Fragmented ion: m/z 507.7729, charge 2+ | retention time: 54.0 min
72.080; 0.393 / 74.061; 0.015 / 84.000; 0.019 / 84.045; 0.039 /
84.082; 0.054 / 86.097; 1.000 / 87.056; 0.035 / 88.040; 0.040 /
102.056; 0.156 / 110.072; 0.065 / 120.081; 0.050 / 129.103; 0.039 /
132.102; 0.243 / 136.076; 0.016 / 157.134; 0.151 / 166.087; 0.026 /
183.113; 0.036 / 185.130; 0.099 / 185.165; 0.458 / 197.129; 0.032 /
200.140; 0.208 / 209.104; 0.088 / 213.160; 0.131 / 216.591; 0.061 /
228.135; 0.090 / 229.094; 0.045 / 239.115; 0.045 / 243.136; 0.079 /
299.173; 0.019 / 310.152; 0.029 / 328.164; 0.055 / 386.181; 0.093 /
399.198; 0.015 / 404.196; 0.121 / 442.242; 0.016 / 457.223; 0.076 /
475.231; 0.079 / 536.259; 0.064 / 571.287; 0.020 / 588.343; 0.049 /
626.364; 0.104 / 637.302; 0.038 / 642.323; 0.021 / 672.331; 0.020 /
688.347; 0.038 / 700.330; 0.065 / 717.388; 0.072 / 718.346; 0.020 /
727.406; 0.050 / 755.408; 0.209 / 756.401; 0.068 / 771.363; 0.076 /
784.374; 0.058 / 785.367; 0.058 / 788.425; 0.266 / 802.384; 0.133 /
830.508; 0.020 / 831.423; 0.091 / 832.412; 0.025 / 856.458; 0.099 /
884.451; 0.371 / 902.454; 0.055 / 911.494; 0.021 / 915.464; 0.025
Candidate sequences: {"VLNNVAHTF": "99%"}
Mods: none
Theoretical neutral mass: 1013.5294 Da
Precursor error: +1.8 ppm
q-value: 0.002
Protein: Glucocorticoid modulatory element-binding protein 1 (GMEB1, Q9Y692)
Species: Homo sapiens
Residues the ladder does not order: N4-V5, H7-T8
Fragment matches:
166.087: y1
404.196: y3
475.231: y4
688.347: y6
802.384: y7
915.464: y8
213.160: b2
386.181: y3-H2O
457.223: y4-H2O
784.374: y7-H2O
785.367: y7-NH3
185.165: a2
209.104: internal-AH
229.094: internal-NN
239.115: internal-HT
310.152: internal-AHT
328.164: internal-NNV
399.198: internal-NNVA
72.080: imm(V)
74.061: imm(T)
86.097: imm(L/I)
87.056: imm(N)
110.072: imm(H)
120.081: imm(F)
Further peaks fit a co-eluting peptide: NLAENISRV [z=2] - b2 228.135, b3 299.173, y5 588.343, y6 717.388, y7 788.425

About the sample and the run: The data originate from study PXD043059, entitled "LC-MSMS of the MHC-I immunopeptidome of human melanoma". The origin of the sample is Homo sapiens. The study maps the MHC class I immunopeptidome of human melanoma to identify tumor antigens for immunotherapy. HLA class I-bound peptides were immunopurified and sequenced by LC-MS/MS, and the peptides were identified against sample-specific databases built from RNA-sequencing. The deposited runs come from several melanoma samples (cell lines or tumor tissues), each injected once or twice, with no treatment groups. Sample details: extract: MHC class I immunoprecipitated peptides. Digestion protocol: none (no protease). Measurements were performed with orbitrap as the instrument.